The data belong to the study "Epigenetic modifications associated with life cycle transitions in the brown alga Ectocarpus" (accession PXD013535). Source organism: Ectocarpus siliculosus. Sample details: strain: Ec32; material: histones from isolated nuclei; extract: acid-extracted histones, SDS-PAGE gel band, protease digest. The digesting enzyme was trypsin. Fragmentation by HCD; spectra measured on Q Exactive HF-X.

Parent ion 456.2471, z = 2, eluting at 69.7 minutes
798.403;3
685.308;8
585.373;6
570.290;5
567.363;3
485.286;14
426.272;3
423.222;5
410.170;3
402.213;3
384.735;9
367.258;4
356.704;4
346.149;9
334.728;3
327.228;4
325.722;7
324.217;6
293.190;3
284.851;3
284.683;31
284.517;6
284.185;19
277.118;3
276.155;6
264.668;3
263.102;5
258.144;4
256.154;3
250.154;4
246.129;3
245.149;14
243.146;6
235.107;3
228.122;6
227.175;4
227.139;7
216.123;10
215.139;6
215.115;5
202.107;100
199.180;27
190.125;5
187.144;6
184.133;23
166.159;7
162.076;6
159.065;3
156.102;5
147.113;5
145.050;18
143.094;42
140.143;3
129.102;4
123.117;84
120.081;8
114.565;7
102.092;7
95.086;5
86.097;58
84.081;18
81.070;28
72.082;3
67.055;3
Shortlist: {"LLDFFEK": "confident, 99%"}
Modified residues: none
Elemental formula: C45H66N8O12
Precursor mass error: -0.4 ppm
Intensity explained: 20%
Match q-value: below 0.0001
Protein: N/a (CDPK:5, D8LE50)
Organism: Ectocarpus siliculosus
Measured neutral mass: 910.480 Da
What each peak is:
y1	147.113
y2	276.155
y3	423.222
y4	570.290
y6	798.403
b2	227.175
y1-H2O	129.102
y2-H2O	258.144
a2	199.180
imm(K-NH3)	84.081
imm(L/I)	86.097
imm(F)	120.081